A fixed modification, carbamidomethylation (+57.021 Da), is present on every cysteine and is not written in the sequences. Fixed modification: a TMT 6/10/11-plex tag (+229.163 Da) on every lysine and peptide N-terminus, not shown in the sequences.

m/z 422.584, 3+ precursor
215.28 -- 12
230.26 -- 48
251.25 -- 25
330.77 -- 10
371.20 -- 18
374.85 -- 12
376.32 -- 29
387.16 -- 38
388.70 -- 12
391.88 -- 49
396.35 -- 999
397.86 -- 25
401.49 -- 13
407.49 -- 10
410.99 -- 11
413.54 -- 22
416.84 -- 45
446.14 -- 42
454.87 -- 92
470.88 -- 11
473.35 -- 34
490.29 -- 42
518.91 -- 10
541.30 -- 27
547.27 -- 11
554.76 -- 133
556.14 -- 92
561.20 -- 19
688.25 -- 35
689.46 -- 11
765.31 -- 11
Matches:
1. RDGFANK: 0.90
Modifications: only the fixed ones
Formula: C50[13C]8H94N14[15N]2O15
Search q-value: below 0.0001
Species: Mus musculus
Precursor neutral mass: 1264.730 Da
Residues the ladder does not order: R1-D2, G3-A5
Marked peaks: parent-H2O^3 = 416.84, y2 = 490.29, b4-NH3 = 688.25, y1 = 376.32, b3-NH3 = 541.30, b2^2 = 251.25

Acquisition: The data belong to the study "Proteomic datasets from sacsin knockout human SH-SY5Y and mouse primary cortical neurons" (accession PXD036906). The sample under study is from Mus musculus. Digestion protease: trypsin. Fragmented by CID. Fragment masses are of low resolution, good to about 0.5 m/z.